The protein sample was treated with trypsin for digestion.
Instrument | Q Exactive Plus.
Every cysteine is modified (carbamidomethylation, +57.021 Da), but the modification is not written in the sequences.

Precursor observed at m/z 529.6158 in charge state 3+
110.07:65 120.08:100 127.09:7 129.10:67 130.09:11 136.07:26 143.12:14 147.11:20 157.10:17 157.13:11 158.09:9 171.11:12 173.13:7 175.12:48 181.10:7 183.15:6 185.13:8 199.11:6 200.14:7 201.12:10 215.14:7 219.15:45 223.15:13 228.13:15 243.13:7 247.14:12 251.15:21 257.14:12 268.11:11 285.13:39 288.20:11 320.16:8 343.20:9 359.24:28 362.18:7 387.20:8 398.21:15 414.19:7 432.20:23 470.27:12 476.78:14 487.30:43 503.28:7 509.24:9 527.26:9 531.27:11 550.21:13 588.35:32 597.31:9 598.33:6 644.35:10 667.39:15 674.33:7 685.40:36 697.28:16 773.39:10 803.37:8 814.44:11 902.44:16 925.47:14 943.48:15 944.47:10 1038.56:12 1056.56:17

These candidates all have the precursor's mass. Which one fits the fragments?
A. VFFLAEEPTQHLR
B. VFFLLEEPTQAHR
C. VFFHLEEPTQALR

It's C: VFFHLEEPTQALR.

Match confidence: almost certain
Peak labels:
| m/z | ion |
|---|---|
| 175.12 | y_1 |
| 288.20 | y_2 |
| 359.24 | y_3 |
| 487.30 | y_4 |
| 588.35 | y_5 |
| 685.40 | y_6 |
| 343.20 | y_6++ |
| 814.44 | y_7 |
| 943.48 | y_8 |
| 1056.56 | y_9 |
| 597.31 | y_10++ |
| 247.14 | b_2 |
| 531.27 | b_4 |
| 644.35 | b_5 |
| 773.39 | b_6 |
| 387.20 | b_6++ |
| 902.44 | b_7 |
| 158.09 | y_1-NH3 |
| 470.27 | y_4-NH3 |
| 667.39 | y_6-H2O |
| 925.47 | y_8-H2O |
| 1038.56 | y_9-H2O |
| 257.14 | b_4-H2O++ |
| 219.15 | a_2 |
| 503.28 | a_4 |
| 157.13 | internal AL-CO |
| 171.11 | internal PT-CO |
| 181.10 | internal PT-H2O |
| 185.13 | internal AL |
| 199.11 | internal PT |
| 215.14 | internal LE-CO |
| 223.15 | internal HL-CO |
| 243.13 | internal LE |
| 251.15 | internal HL |
| 285.13 | internal FH |
| 398.21 | internal FHL |
| 432.20 | internal FFH |
| 509.24 | internal HLEE |
| 527.26 | internal FHLE |
| 110.07 | immonium H |
| 120.08 | immonium F |